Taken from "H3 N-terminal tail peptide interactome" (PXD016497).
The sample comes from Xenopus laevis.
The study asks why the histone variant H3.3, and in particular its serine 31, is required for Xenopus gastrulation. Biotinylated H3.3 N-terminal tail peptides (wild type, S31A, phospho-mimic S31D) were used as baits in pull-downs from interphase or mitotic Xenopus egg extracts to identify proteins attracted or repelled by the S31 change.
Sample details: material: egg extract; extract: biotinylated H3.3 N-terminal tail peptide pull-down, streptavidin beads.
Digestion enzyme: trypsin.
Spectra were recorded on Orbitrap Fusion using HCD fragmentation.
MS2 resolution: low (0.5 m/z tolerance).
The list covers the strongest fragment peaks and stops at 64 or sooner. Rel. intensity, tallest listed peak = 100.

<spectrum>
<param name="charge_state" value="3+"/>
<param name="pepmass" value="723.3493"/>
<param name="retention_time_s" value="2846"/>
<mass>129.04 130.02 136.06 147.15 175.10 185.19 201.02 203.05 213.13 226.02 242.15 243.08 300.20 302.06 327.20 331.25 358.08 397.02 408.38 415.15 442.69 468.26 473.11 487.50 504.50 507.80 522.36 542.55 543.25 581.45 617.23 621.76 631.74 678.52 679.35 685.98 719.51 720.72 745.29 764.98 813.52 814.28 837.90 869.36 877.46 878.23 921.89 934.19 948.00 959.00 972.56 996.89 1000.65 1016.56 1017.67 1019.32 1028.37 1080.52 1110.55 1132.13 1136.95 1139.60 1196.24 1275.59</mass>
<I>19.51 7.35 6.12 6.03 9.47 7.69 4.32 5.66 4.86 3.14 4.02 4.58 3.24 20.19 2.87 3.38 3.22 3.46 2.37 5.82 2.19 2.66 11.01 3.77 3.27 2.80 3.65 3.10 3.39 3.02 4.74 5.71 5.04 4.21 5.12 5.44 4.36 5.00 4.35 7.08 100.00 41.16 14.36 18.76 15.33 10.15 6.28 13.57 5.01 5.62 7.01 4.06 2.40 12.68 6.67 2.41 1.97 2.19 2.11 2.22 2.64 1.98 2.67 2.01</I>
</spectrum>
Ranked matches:
- SDVLQPGTEMTTDDRAYIR | 99%
Molecular formula: C90H146N26O34S | Cleavages seen: 10 of 18 | Precursor neutral mass: 2167.026 Da | Stretches of unproven order: S1-D2, G7-T8, E9-M10, T11-D14, A16-I18
Fragment annotation:
| m/z | ion |
|---|---|
| 136.06 | immonium Y |
| 175.10 | y1 |
| 203.05 | b2 |
| 302.06 | b3 |
| 415.15 | b4 |
| 522.36 | y4 |
| 543.25 | b5 |
| 678.52 | y5 |
| 685.98 | y11²⁺ |
| 764.98 | y13²⁺ |
| 813.52 | y14²⁺ |
| 877.46 | y15²⁺ |
| 934.19 | y16²⁺ |
| 1110.55 | y9 |